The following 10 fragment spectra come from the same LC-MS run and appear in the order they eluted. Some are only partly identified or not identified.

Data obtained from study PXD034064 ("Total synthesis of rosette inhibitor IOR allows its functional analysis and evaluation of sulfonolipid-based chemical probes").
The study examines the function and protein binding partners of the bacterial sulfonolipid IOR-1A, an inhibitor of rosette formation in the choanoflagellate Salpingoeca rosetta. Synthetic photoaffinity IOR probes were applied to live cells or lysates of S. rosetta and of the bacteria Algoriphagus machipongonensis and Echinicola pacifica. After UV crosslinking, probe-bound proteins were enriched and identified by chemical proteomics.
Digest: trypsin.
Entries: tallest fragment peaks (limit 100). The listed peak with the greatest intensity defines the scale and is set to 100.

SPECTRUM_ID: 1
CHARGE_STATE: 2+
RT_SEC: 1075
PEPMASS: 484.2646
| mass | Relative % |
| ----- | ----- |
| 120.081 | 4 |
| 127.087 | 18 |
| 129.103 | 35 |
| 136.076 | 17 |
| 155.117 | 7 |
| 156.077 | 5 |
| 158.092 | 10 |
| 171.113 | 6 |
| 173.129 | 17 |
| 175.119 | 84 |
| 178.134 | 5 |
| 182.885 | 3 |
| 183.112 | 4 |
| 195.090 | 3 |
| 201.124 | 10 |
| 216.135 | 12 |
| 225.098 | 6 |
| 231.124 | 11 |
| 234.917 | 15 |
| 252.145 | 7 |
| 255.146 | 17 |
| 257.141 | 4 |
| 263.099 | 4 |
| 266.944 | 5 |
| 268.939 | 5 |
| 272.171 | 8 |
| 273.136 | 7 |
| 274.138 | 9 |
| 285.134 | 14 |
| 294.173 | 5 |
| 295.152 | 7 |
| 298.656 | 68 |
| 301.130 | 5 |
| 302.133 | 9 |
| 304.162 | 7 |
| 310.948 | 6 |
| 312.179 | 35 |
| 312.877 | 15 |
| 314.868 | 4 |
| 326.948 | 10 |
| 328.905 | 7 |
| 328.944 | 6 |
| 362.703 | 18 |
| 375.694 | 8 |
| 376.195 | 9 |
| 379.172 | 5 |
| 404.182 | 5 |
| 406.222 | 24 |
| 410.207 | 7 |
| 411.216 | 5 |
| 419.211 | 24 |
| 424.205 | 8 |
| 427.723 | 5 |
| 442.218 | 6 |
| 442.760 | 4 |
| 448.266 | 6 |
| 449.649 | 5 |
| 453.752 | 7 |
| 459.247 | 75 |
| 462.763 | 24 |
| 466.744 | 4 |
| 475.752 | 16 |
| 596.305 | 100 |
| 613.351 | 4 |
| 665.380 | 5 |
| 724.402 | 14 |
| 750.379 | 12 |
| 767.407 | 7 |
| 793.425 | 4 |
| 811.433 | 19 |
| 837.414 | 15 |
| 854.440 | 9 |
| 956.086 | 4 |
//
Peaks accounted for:
m/z 175.119: y1
m/z 312.179: y2
m/z 459.247: y3
m/z 596.305: y4
m/z 298.656: y4^2
m/z 767.407: y5
m/z 854.440: y6
m/z 427.723: y6^2
m/z 201.124: b2
m/z 255.146: b4^2
m/z 158.092: y1-NH3
m/z 295.152: y2-NH3
m/z 442.218: y3-NH3
m/z 750.379: y5-NH3
m/z 375.694: y5-NH3^2
m/z 837.414: y6-NH3
m/z 419.211: y6-NH3^2
m/z 183.112: b2-H2O
m/z 173.129: a2
m/z 475.752: parent-NH3^2
m/z 257.141: HF-CO internal
m/z 285.134: HF internal
m/z 120.081: imm. F
Candidates, best first: {"LSK[+43.0058]HFHR": "fairly high"}
Explained intensity: 55% | Bond coverage: 6 of 6 | Protein: Dynein axonemal heavy chain 7 (PTSG_07966, F2UGU8) | Position in protein: 1906-1912 | Observed mass: 966.515 Da

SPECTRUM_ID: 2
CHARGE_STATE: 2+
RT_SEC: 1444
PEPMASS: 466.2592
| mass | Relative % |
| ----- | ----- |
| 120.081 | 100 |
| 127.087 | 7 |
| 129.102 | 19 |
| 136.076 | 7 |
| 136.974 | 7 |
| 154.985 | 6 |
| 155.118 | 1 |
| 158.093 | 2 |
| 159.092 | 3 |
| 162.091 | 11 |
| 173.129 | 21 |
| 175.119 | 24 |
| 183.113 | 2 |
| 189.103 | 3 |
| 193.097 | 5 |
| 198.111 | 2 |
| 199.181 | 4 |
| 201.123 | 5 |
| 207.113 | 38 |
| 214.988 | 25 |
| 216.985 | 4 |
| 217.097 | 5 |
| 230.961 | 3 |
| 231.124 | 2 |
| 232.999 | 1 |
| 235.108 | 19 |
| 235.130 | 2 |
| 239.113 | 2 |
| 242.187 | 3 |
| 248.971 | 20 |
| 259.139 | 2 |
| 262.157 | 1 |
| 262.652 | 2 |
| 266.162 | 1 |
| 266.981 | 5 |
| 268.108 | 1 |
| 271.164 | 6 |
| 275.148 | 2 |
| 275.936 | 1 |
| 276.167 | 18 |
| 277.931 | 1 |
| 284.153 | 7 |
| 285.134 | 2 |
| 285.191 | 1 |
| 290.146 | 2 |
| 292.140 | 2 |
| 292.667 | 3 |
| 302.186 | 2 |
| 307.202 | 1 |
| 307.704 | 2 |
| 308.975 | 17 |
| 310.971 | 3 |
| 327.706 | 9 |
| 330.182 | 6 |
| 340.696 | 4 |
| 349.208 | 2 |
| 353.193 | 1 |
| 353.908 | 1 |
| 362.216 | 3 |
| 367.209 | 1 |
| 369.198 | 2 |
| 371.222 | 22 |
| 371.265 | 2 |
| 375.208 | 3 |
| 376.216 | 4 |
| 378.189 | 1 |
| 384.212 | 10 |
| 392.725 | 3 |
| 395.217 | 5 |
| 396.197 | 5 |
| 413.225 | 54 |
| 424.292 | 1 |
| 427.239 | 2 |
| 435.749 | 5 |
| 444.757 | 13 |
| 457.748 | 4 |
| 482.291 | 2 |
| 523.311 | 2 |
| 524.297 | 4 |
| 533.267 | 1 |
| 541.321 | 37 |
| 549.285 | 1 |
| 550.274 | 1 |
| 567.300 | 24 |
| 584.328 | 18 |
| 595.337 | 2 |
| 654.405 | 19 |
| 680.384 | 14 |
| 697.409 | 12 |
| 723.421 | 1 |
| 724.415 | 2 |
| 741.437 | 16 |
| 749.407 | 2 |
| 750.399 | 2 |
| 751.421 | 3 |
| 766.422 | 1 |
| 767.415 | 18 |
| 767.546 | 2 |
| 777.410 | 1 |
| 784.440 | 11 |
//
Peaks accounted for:
m/z 175.119: y1
m/z 276.167: y2
m/z 413.225: y3
m/z 584.328: y4
m/z 292.667: y4^2
m/z 697.409: y5
m/z 349.208: y5^2
m/z 784.440: y6
m/z 392.725: y6^2
m/z 235.108: b2
m/z 158.093: y1-NH3
m/z 259.139: y2-NH3
m/z 395.217: y3-H2O
m/z 396.197: y3-NH3
m/z 567.300: y4-NH3
m/z 284.153: y4-NH3^2
m/z 680.384: y5-NH3
m/z 340.696: y5-NH3^2
m/z 767.415: y6-NH3
m/z 384.212: y6-NH3^2
m/z 217.097: b2-H2O
m/z 330.182: b3-H2O
m/z 207.113: a2
m/z 457.748: parent-NH3^2
m/z 173.129: SI-CO internal
m/z 183.113: SI-H2O internal
m/z 201.123: SI internal
m/z 239.113: HT internal
m/z 285.191: IK[+43.0058] internal
m/z 120.081: imm. F
Candidates, best first: {"FSIK[+43.0058]HTR": "fairly high"}
Explained intensity: 55% | Bond coverage: 6 of 6 | Protein: phosphoenolpyruvate carboxykinase (ATP) (PTSG_03233, F2U4L5) | Position in protein: 472-478 | Observed mass: 930.504 Da

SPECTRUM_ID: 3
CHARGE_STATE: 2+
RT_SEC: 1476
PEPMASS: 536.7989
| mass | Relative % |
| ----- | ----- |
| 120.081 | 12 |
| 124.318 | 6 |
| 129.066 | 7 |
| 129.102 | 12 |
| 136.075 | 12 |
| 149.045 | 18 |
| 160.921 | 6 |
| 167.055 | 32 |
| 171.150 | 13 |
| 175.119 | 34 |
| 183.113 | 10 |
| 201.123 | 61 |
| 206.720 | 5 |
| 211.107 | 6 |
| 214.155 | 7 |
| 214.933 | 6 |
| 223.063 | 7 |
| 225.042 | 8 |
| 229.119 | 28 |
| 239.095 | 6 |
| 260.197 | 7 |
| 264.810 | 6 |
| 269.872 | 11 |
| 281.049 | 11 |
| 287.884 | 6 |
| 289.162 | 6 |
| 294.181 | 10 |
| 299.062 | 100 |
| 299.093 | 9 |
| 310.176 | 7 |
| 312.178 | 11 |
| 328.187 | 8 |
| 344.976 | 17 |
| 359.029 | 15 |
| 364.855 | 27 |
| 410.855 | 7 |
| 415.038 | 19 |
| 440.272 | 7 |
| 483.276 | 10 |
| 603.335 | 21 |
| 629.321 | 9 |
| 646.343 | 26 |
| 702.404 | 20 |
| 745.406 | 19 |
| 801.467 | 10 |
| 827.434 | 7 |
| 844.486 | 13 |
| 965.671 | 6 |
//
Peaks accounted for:
m/z 175.119: y1
m/z 312.178: y2
m/z 483.276: y3
m/z 646.343: y4
m/z 745.406: y5
m/z 844.486: y6
m/z 229.119: b2
m/z 328.187: b3
m/z 629.321: y4-NH3
m/z 211.107: b2-H2O
m/z 310.176: b3-H2O
m/z 201.123: a2
m/z 136.075: imm. Y
Candidates, best first: {"EVVVYK[+43.0058]HR": "fairly high"}
Explained intensity: 34% | Bond coverage: 6 of 7 | Protein: ubiquitinyl hydrolase 1 (PTSG_09392, F2UMH7) | Position in protein: 1558-1565 | Observed mass: 1071.583 Da

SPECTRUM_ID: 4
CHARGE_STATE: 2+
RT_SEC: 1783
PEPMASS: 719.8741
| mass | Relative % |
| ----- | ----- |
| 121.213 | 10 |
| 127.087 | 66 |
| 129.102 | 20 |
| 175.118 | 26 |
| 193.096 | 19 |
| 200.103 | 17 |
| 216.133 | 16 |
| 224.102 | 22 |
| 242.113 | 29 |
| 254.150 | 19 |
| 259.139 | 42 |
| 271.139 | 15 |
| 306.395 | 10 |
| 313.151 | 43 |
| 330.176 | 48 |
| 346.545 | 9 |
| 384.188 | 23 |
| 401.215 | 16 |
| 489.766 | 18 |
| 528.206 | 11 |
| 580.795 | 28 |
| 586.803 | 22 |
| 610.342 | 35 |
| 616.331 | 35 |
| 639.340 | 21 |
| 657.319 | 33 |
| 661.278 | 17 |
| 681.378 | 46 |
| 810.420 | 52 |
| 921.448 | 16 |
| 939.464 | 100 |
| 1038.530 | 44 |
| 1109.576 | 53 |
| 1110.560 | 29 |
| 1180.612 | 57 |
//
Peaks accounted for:
m/z 175.118: y1
m/z 610.342: y6
m/z 681.378: y7
m/z 810.420: y8
m/z 939.464: y9
m/z 1038.530: y10
m/z 1109.576: y11
m/z 1180.612: y12
m/z 259.139: b2
m/z 330.176: b3
m/z 401.215: b4
m/z 921.448: y9-H2O
m/z 242.113: b2-NH3
m/z 313.151: b3-NH3
m/z 384.188: b4-NH3
Candidates, best first: {"SK[+43.0058]AAVEEAGGAHLR": "fairly high"}
Explained intensity: 59% | Bond coverage: 8 of 13 | Protein: NAD+ dependent glutamate dehydrogenase (PTSG_03508, F2U5T7) | Position in protein: 183-196 | Observed mass: 1437.734 Da

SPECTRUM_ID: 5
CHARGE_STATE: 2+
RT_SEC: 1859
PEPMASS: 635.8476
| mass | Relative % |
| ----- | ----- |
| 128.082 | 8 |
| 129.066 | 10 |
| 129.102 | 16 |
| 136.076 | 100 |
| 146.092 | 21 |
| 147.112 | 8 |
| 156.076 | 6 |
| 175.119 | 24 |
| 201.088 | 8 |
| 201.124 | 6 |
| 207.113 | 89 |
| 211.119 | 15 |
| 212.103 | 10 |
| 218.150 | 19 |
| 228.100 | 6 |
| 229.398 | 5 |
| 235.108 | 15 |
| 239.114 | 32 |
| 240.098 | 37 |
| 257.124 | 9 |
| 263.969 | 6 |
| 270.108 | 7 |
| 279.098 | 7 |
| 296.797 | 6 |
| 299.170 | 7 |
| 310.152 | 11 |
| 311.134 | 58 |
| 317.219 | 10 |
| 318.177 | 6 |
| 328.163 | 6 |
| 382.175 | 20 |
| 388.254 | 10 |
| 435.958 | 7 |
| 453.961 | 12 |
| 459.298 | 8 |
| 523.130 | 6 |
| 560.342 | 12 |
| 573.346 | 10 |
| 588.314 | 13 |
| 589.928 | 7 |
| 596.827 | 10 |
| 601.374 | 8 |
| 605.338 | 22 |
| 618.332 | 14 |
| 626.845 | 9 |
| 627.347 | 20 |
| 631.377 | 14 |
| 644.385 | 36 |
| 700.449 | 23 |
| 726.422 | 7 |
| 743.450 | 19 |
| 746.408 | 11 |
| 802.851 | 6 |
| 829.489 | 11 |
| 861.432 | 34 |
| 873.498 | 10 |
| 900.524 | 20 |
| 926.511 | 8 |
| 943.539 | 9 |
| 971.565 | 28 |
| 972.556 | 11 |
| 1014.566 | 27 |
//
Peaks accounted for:
m/z 175.119: y1
m/z 573.346: y4
m/z 644.385: y5
m/z 743.450: y6
m/z 943.539: y8
m/z 1014.566: y9
m/z 257.124: b2
m/z 328.163: b3
m/z 726.422: y6-NH3
m/z 926.511: y8-NH3
m/z 239.114: b2-H2O
m/z 240.098: b2-NH3
m/z 310.152: b3-H2O
m/z 311.134: b3-NH3
m/z 382.175: b4-NH3
m/z 626.845: parent-H2O^2
m/z 299.170: VAQ internal
Candidates, best first: {"QQAAEVAQK[+43.0058]VR": "fairly high"}
Explained intensity: 32% | Bond coverage: 6 of 10 | Protein: Dynein heavy chain, cytoplasmic (PTSG_06350, F2UCN3) | Position in protein: 3705-3715 | Observed mass: 1269.681 Da

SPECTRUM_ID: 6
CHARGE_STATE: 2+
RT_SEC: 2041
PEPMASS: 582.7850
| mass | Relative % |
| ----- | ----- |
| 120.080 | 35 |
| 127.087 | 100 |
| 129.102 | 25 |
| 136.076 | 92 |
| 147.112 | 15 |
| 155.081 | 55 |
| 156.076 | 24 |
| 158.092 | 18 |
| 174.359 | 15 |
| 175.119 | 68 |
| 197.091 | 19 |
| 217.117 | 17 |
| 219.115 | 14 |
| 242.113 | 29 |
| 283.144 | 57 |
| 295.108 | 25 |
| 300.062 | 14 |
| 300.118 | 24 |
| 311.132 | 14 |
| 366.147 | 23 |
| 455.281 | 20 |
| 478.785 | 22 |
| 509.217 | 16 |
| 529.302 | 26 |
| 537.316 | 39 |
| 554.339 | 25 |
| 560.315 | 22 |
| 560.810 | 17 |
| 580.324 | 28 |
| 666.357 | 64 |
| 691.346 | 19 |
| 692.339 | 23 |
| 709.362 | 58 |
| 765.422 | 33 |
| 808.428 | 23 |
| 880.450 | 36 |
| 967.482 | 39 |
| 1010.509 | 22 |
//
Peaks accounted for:
m/z 175.119: y1
m/z 537.316: y4
m/z 666.357: y5
m/z 765.422: y6
m/z 880.450: y7
m/z 967.482: y8
m/z 158.092: y1-NH3
m/z 300.118: PSD internal
m/z 136.076: imm. Y
Candidates, best first: {"[+43.0058]-GPSDVEAYKR": "low", "GPSDVEAYK[+43.0058]R": "very low"}
The peaks do not settle the modification site.
Observed mass: 1163.555 Da

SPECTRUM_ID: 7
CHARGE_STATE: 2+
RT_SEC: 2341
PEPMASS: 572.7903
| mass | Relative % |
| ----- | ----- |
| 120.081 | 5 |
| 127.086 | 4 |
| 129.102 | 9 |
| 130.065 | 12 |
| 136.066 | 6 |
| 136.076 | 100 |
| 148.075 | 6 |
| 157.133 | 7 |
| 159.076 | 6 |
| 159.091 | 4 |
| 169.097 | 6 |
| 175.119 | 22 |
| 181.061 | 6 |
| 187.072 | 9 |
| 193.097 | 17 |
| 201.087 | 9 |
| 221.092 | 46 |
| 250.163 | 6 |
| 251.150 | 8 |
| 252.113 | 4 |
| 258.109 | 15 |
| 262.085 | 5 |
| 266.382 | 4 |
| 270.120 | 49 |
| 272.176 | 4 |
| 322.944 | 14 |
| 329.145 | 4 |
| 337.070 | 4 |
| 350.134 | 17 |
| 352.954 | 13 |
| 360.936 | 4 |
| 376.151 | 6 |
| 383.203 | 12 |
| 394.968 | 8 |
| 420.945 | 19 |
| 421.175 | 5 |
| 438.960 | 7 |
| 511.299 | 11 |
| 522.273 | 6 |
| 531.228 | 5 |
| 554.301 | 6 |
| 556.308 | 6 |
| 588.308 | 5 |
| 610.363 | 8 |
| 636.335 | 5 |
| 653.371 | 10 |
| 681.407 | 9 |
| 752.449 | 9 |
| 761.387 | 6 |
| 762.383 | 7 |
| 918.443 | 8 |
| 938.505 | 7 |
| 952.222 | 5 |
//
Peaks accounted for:
m/z 270.120: y2
m/z 383.203: y3
m/z 554.301: y4
m/z 653.371: y5
m/z 221.092: b2
m/z 350.134: b3
m/z 421.175: b4
m/z 762.383: b7
m/z 636.335: y5-NH3
m/z 193.097: a2
m/z 159.076: GE-CO internal
m/z 187.072: GE internal
m/z 201.087: EA internal
m/z 251.150: IH internal
m/z 258.109: GEA internal
m/z 329.145: GEAA internal
m/z 136.076: imm. Y
Candidates, best first: {"YGEAAVK[+43.0058]IHN": "fairly high"}
Explained intensity: 55% | Bond coverage: 7 of 9 | Protein: ubiquitinyl hydrolase 1 (PTSG_03791, F2U5E4) | Position in protein: 1166-1175 | Observed mass: 1143.566 Da

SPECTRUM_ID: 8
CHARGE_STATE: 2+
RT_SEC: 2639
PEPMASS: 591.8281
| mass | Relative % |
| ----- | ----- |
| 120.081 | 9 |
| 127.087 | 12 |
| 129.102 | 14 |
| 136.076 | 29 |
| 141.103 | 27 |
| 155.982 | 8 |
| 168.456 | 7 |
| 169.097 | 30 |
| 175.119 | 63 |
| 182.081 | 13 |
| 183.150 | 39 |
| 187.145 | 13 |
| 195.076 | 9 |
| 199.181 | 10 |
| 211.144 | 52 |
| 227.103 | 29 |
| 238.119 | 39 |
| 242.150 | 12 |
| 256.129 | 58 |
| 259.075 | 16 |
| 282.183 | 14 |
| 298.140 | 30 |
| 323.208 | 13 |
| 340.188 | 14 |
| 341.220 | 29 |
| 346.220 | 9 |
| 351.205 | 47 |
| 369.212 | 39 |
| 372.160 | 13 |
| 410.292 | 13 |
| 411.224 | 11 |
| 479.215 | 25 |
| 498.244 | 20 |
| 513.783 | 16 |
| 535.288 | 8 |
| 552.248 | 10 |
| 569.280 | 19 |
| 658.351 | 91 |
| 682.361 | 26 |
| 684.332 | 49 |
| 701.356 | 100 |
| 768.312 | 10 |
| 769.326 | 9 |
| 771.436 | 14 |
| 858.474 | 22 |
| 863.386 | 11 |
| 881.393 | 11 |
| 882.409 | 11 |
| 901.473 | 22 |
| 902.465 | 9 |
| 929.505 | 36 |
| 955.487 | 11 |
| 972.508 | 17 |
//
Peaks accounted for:
m/z 175.119: y1
m/z 346.220: y2
m/z 701.356: y5
m/z 901.473: y7
m/z 972.508: y8
m/z 535.288: y9^2
m/z 211.144: b2
m/z 282.183: b3
m/z 369.212: b4
m/z 684.332: y5-NH3
m/z 955.487: y8-NH3
m/z 351.205: b4-H2O
m/z 183.150: a2
m/z 341.220: a4
m/z 238.119: PAS-H2O internal
m/z 256.129: PAS internal
m/z 340.188: IPE internal
Candidates, best first: {"LPASIPEEK[+43.0058]R": "fairly high"}
Explained intensity: 48% | Bond coverage: 7 of 9 | Protein: ABC transporter (PTSG_03096, F2U483) | Position in protein: 979-988 | Observed mass: 1181.642 Da

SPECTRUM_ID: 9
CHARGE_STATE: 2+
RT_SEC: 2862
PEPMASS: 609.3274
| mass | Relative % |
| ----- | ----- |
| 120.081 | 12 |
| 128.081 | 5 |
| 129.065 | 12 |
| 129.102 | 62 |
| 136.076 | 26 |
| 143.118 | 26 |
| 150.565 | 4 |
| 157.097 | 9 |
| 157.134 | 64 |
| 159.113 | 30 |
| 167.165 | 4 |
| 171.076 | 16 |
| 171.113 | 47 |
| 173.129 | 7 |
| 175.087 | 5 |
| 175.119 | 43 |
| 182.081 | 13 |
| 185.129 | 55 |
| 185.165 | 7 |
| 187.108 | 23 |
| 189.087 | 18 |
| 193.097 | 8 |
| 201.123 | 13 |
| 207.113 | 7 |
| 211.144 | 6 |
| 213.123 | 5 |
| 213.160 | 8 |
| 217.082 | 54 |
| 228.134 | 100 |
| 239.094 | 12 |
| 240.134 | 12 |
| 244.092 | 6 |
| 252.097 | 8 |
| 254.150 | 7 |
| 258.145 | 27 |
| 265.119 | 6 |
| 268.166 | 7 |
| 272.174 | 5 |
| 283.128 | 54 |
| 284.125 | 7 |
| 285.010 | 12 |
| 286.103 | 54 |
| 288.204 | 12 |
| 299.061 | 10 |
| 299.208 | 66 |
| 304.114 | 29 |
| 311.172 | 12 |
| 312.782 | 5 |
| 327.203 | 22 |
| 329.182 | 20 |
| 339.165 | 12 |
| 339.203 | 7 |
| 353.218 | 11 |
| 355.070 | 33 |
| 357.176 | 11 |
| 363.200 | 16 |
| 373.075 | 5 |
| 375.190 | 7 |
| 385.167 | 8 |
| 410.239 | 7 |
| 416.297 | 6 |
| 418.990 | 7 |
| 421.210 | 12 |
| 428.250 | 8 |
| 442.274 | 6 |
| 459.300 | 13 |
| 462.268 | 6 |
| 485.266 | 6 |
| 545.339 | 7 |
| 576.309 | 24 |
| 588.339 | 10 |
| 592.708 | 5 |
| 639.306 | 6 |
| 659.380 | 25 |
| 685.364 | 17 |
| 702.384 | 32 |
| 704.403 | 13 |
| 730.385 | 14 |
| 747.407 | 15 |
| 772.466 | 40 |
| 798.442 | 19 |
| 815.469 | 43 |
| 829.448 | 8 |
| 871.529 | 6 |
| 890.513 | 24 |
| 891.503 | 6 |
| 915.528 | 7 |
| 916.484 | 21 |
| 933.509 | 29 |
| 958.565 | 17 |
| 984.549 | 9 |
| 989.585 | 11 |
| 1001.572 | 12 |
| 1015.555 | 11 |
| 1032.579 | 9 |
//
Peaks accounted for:
m/z 175.119: y1
m/z 288.204: y2
m/z 459.300: y3
m/z 588.339: y4
m/z 702.384: y5
m/z 815.469: y6
m/z 1001.572: y8
m/z 217.082: b2
m/z 304.114: b3
m/z 442.274: y3-NH3
m/z 685.364: y5-NH3
m/z 798.442: y6-NH3
m/z 984.549: y8-NH3
m/z 286.103: b3-H2O
m/z 385.167: b4-H2O
m/z 189.087: a2
m/z 327.203: VLN internal
m/z 339.165: LNE-H2O internal
m/z 357.176: LNE internal
Candidates, best first: {"TDSVLNEK[+43.0058]IR": "fairly high"}
Explained intensity: 25% | Bond coverage: 8 of 9 | Protein: Uncharacterized protein (PTSG_08603, F2UK56) | Position in protein: 1002-1011 | Observed mass: 1216.640 Da

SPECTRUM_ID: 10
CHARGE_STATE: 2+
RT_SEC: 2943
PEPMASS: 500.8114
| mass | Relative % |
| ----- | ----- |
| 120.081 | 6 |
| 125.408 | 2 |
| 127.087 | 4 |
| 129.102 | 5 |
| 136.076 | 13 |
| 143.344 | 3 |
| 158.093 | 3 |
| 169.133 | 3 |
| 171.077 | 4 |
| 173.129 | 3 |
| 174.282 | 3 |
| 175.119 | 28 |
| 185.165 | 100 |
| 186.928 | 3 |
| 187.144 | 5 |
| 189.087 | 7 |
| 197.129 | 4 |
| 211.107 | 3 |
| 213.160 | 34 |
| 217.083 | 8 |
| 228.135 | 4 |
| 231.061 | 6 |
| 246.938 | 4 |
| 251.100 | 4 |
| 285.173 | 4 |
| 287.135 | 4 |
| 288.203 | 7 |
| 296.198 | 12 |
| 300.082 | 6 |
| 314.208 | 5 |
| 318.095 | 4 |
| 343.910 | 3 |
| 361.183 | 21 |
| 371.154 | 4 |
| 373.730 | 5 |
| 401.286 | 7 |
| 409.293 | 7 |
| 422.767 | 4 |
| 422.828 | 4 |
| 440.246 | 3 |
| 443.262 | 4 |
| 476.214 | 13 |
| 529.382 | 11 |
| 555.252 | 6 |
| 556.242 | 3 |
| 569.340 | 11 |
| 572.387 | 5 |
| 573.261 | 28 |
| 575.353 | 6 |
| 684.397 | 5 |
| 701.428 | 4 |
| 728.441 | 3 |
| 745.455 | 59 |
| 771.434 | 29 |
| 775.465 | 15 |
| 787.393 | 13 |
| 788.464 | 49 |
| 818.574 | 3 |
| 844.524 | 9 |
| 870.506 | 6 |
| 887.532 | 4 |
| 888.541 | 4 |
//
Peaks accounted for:
m/z 175.119: y1
m/z 288.203: y2
m/z 401.286: y3
m/z 572.387: y4
m/z 701.428: y5
m/z 788.464: y6
m/z 887.532: y7
m/z 213.160: b2
m/z 158.093: y1-NH3
m/z 684.397: y5-NH3
m/z 771.434: y6-NH3
m/z 870.506: y7-NH3
m/z 185.165: a2
m/z 189.087: SE-CO internal
m/z 217.083: SE internal
Candidates, best first: {"IVSEK[+43.0058]LLR": "fairly high"}
Explained intensity: 46% | Bond coverage: 7 of 7 | Protein: Methionine synthase (PTSG_01727, F2TYS4) | Position in protein: 1017-1024 | Observed mass: 999.608 Da